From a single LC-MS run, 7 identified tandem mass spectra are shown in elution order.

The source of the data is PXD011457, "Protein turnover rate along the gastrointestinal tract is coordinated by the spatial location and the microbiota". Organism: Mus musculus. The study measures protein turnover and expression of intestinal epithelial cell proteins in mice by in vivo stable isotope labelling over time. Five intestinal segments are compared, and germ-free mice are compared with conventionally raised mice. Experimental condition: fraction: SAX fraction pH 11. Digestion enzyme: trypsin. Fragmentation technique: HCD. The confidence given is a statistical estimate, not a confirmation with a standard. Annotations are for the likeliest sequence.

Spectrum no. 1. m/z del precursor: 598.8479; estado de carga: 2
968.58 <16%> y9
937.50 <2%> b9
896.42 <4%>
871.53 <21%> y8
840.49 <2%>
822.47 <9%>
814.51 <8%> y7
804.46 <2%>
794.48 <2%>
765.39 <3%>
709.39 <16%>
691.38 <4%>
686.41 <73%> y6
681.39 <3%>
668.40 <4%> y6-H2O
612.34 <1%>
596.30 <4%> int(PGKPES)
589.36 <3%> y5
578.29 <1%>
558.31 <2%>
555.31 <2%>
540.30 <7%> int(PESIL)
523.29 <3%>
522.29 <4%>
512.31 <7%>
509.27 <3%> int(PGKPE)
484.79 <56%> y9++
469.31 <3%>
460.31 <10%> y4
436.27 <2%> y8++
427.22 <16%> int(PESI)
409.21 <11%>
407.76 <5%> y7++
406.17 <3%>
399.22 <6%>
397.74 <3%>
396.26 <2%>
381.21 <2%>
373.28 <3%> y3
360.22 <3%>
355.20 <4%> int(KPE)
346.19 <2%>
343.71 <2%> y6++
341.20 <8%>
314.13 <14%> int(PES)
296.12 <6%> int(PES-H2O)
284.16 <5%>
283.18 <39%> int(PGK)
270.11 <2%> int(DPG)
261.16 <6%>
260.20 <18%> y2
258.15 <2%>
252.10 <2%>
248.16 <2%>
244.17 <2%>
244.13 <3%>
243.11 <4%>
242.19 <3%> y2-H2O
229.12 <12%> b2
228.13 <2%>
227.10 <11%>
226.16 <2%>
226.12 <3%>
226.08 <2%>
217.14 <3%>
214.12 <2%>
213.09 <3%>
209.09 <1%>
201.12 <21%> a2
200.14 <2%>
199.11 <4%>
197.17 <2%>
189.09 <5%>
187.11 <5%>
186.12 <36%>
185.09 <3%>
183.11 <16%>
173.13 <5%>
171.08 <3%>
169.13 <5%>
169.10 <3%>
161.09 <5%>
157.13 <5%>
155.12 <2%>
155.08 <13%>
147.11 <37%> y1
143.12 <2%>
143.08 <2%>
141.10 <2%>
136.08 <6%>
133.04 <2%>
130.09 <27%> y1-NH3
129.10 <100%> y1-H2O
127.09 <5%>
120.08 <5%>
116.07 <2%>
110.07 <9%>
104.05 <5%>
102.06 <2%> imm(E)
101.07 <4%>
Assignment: LDPGKPESILK (confidence 0.99)
Mods: none | Cleavages seen: 9 of 10

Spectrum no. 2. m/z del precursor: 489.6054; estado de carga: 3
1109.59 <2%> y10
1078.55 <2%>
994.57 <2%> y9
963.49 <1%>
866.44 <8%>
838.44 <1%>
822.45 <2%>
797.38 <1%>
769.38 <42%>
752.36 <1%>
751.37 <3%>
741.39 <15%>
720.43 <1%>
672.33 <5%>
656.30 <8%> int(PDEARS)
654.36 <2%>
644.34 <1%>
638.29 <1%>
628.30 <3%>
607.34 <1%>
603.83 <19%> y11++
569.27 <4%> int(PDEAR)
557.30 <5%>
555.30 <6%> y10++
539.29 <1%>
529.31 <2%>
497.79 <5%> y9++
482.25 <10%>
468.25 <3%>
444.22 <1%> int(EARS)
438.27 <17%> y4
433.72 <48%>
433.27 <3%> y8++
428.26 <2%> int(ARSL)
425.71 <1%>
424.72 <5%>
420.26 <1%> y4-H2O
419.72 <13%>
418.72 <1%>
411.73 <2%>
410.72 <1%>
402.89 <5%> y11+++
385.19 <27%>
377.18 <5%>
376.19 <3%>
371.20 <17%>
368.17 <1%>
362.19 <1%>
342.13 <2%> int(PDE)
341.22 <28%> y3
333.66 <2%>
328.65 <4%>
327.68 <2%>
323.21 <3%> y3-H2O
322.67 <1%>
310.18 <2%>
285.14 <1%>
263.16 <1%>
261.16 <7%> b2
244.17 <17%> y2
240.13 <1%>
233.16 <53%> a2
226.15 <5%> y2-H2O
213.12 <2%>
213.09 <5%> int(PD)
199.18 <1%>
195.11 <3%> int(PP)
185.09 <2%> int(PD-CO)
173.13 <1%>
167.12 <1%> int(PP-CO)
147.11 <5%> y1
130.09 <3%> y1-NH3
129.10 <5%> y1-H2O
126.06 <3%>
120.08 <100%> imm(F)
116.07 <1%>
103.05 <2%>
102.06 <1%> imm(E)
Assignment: FLPDEARSLPPPK (confidence 0.99)
Mods: none | Cleavages seen: 8 of 12

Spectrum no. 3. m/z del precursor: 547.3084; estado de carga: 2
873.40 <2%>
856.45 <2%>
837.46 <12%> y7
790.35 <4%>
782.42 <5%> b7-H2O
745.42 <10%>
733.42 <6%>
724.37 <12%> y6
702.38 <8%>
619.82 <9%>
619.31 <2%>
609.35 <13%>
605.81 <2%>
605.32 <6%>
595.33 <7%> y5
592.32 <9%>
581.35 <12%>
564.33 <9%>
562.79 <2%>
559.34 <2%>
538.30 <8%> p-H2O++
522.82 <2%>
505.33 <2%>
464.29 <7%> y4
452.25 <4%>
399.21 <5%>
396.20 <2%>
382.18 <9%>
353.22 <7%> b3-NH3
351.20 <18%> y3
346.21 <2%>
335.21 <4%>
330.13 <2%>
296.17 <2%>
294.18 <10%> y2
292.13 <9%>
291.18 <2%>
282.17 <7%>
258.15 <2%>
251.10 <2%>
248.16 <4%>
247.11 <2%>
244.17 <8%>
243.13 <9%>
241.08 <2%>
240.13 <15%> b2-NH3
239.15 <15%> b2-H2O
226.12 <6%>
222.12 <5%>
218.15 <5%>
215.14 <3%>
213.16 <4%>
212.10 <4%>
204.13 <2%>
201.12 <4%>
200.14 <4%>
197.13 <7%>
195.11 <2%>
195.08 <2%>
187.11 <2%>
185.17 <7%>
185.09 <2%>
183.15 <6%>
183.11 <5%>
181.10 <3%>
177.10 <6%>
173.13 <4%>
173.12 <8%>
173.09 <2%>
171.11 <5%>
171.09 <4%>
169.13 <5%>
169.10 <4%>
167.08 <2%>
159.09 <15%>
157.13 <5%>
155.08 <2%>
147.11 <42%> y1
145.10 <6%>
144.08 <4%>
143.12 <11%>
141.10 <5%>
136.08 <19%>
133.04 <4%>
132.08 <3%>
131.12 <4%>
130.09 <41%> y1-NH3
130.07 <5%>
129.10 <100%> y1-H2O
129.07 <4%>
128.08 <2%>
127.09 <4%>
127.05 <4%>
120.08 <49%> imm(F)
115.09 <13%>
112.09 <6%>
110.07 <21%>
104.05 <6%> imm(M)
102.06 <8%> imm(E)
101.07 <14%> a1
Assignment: QKLEMIGFK (confidence 0.99)
Mods: none | Cleavages seen: 7 of 8

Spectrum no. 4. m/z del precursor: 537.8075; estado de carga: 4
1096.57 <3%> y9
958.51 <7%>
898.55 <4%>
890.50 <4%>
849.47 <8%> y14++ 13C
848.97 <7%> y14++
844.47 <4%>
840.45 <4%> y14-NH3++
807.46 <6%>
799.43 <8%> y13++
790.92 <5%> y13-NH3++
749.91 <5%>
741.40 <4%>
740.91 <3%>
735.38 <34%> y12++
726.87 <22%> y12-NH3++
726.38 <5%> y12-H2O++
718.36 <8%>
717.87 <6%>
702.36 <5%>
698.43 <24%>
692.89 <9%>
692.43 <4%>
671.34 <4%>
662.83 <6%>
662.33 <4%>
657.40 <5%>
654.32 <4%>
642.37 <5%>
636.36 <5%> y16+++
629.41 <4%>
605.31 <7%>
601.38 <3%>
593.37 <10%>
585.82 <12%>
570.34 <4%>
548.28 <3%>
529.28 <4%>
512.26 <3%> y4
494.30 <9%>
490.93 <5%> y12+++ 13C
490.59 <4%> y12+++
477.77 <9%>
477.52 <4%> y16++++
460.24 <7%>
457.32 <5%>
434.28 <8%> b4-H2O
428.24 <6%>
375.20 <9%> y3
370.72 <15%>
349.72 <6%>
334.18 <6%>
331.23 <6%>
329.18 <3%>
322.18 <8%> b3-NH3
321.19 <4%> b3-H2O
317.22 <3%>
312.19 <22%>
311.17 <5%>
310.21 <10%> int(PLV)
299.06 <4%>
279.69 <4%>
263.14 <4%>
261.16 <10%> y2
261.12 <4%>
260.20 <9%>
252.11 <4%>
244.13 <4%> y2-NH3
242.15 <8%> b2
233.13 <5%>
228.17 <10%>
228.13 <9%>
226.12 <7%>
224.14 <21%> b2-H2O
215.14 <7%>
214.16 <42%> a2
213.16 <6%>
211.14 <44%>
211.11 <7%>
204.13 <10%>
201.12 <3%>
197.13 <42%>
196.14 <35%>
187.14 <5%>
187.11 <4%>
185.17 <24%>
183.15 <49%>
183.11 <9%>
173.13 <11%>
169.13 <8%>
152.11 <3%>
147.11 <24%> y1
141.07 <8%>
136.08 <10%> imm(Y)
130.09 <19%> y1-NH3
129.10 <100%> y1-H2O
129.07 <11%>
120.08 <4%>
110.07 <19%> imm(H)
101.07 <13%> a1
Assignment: QLPLVKPYLRSVQNHNNK (confidence 0.99)
Mods: none | Cleavages seen: 9 of 17

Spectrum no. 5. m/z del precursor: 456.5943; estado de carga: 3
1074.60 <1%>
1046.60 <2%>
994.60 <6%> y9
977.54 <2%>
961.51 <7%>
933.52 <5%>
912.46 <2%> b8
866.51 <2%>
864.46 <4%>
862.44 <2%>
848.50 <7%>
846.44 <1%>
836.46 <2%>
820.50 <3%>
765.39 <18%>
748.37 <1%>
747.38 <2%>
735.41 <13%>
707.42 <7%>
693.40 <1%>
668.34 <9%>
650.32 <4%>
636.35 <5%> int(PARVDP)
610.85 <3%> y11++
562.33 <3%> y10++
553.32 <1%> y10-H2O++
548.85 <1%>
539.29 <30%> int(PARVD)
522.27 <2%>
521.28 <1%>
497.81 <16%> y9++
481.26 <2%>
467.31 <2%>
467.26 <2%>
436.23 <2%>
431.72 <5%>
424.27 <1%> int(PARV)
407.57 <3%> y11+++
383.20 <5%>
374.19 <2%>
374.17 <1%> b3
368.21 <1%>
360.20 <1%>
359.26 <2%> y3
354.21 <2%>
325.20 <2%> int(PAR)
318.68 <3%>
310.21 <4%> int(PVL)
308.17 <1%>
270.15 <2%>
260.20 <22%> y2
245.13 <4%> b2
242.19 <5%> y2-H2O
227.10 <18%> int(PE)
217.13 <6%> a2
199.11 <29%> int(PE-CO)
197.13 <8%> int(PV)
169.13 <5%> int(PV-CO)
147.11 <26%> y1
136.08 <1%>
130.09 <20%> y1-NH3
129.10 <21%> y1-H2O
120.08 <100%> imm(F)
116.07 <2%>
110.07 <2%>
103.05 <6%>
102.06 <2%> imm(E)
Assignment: FPEPARVDPVLK (confidence 0.99)
Mods: none | Cleavages seen: 7 of 11

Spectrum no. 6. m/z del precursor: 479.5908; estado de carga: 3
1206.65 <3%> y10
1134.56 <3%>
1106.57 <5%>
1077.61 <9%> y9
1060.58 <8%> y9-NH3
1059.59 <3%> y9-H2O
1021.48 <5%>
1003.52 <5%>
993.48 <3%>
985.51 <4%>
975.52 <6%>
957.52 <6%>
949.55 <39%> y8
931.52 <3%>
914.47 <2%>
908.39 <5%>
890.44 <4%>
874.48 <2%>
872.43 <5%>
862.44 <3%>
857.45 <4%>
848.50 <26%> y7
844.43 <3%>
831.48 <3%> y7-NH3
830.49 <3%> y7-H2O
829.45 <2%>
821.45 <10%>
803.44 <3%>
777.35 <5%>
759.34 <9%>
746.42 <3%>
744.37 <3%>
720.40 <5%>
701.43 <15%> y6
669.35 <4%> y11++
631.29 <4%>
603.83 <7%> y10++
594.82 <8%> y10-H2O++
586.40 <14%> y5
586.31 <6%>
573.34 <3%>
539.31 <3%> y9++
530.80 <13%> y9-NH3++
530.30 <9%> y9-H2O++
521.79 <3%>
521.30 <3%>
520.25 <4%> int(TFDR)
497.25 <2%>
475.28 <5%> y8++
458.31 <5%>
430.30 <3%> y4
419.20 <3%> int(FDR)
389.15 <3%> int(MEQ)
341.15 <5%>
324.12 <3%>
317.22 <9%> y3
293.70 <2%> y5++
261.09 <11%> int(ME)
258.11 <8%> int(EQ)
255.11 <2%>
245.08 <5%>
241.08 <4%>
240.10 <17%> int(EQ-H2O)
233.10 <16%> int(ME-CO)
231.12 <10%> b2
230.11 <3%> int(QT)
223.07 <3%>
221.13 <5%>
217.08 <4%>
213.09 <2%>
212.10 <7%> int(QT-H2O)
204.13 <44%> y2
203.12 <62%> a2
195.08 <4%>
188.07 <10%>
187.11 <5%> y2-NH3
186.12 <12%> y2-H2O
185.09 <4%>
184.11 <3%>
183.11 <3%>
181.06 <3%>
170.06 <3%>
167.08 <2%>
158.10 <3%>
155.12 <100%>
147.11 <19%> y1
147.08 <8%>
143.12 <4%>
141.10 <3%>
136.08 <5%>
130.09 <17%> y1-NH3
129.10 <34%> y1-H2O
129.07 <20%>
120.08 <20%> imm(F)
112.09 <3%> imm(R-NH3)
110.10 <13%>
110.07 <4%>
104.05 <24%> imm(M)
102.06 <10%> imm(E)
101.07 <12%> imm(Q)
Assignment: VMEQTFDRLIGK (confidence 0.99)
Mods: none | Cleavages seen: 11 of 11

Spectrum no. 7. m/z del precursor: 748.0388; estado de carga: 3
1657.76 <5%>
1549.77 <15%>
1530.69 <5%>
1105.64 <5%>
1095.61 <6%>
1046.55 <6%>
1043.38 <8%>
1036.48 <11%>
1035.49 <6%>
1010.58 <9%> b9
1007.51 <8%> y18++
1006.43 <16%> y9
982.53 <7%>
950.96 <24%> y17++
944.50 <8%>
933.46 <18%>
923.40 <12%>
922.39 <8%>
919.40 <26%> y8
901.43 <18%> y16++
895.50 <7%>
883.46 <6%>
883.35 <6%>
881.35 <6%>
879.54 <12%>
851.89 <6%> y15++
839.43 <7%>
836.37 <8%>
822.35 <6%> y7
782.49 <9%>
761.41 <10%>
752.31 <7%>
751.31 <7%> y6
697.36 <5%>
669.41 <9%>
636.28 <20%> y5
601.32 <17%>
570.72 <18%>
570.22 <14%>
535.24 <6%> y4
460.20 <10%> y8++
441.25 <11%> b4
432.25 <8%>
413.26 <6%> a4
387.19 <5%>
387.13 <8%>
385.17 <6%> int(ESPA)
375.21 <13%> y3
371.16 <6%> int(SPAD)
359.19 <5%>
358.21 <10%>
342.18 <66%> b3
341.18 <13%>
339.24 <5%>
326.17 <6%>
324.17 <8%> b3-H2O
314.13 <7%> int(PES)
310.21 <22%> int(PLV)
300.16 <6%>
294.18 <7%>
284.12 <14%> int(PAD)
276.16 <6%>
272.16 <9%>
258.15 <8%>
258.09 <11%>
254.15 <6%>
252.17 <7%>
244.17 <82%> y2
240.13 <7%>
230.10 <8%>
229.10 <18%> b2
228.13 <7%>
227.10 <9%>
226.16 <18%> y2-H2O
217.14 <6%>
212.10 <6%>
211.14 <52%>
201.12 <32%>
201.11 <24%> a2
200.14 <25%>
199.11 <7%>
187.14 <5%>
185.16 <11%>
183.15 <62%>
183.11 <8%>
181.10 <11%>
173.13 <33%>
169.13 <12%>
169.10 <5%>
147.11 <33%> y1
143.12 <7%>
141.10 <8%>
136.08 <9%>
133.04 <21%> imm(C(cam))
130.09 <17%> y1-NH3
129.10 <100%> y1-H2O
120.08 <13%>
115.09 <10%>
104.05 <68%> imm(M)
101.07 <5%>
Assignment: MPLVVSRINPESPADTC(+57.02)MPK (confidence 0.99)
Mods: carbamidomethylation on C17 | Cleavages seen: 14 of 19